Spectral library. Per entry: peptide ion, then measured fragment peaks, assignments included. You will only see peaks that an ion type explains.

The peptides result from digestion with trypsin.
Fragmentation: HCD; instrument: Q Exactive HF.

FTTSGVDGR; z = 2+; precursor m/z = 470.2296
[
[161.092,44] = internal-TS-CO
[171.076,37] = internal-TS-H2O
[175.108,21] = internal-TT-CO
[175.119,53] = y1+
[185.092,47] = internal-TT-H2O
[189.087,53] = internal-TS
[203.102,19] = internal-TT
[221.128,549] = a2+
[231.113,206] = b2-H2O+
[232.140,440] = y2+
[249.123,219] = b2+
[272.124,22] = internal-GVD
[287.139,18] = y6-NH3++
[330.139,16] = y3-NH3+
[332.160,77] = b3-H2O+
[337.167,85] = y7-H2O++
[347.168,66] = y3+
[419.192,24] = b4-H2O+
[446.237,51] = y4+
[503.257,344] = y5+
[572.276,16] = y6-H2O+
[590.289,461] = y6+
[673.326,46] = y7-H2O+
[691.336,1000] = y7+
[774.377,25] = y8-H2O+
[792.384,225] = y8+
]
Assignment confidence: 99%